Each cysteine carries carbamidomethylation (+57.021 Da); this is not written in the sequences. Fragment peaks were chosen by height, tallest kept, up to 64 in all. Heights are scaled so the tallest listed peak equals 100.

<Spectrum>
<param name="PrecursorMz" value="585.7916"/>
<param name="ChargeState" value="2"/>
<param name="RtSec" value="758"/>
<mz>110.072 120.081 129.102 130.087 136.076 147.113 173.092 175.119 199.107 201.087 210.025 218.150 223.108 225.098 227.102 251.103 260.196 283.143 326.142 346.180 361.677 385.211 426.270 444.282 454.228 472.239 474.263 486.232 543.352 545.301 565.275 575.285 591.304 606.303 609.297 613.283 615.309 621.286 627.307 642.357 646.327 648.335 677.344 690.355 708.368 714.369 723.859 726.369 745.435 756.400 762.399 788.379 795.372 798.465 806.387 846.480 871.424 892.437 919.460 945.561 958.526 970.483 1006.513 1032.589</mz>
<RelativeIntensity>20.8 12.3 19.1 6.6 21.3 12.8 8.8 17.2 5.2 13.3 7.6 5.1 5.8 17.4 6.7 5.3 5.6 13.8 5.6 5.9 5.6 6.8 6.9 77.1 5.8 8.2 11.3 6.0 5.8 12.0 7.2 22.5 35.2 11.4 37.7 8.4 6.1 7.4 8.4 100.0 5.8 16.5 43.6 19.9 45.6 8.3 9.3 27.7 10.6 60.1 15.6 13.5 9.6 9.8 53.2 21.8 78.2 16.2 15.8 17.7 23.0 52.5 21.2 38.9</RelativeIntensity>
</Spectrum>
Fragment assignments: 173.092 (a2), 175.119 (y1), 201.087 (b2), 474.263 (y4), 545.301 (y5), 642.357 (y6), 756.400 (y7), 871.424 (y8), 970.483 (y9)
Peptide call: AEVDNPAAIDR 0.99
Modified residues: none
Theoretical neutral mass: 1169.5677 Da
Precursor mass error: +0.8 ppm
Cleavages seen: 7 of 10
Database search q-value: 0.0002
Source protein: Uncharacterized protein (PPAR00522_LOCUS21968, A0A7S0VWS2)
Location: 297-307
Stretches of unproven order: A1-E2, A8-D10

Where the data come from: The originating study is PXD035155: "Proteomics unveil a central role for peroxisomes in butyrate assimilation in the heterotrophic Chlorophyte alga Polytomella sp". Species sampled: Polytomella sp. SAG 198.80. Sample details: strain: SAG 198.80; material: cells; medium: HAP medium with acetate (1 gC/L); time: exponential growth phase. Protease: trypsin. Spectra from Q Exactive HF.